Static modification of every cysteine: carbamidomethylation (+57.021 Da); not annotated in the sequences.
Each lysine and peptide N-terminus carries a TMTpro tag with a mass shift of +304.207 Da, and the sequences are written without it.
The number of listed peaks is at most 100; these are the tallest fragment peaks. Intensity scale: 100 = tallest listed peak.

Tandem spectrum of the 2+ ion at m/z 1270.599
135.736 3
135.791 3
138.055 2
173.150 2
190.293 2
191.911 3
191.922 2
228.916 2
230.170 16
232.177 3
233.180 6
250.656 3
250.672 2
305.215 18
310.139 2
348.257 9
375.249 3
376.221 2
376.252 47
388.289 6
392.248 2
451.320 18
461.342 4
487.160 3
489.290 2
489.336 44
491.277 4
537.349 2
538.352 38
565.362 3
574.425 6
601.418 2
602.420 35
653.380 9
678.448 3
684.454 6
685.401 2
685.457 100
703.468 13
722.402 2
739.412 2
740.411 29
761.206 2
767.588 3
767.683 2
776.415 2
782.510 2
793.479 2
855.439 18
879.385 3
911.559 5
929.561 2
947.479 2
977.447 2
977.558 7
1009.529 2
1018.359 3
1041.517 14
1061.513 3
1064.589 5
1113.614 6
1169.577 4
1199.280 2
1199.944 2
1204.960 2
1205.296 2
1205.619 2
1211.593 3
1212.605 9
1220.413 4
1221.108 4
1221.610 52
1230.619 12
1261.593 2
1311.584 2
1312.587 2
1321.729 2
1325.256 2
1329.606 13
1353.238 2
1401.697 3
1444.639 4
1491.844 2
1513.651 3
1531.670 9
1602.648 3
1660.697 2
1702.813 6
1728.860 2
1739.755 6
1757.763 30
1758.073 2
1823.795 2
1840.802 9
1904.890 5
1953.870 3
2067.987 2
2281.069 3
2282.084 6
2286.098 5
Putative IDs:
  ALLT[Phospho]PESDCQWDSDSK: high
Chemical formula: C93[13C]14H169N22[15N]4O40PS | Calculated monoisotopic mass: 2539.1799 Da | Cleavages seen: 15 of 15 | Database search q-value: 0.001 | Protein match: DmX-like protein 2 (Dmxl2, Q8BPN8) | Taxon: Mus musculus | Termini: one end was not made by the enzyme | Order not shown by the fragments: none
Peak identities: 305.215 tag ion; 348.257 a1; 376.252 b1; 451.320 y1; 461.342 a2; 489.336 b2; 538.352 y2; 574.425 a3; 602.420 b3; 653.380 y3; 685.457 b4-H3PO4; 722.402 y4-H2O; 740.411 y4; 782.510 b5-H3PO4; 855.439 y5; 879.385 y12++; 911.559 b6-H3PO4; 977.447 y14-H3PO4++; 1009.529 b6; 1041.517 y6; 1113.614 b8-H3PO4; 1169.577 y7; 1211.593 b8; 1221.610 parent-H3PO4++; 1261.593 parent-H2O++; 1312.587 y8-NH3; 1329.606 y8; 1401.697 b10-H3PO4; 1444.639 y9; 1513.651 y10-H2O; 1531.670 y10; 1660.697 y11; 1702.813 b12-H3PO4; 1739.755 y12-H2O; 1757.763 y12; 1840.802 y13-H3PO4; 1953.870 y14-H3PO4

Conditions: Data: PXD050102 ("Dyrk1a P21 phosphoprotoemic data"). Sample organism: Mus musculus. Peptides were generated by digestion with trypsin. Spectra from Orbitrap Fusion, fragmentation method HCD.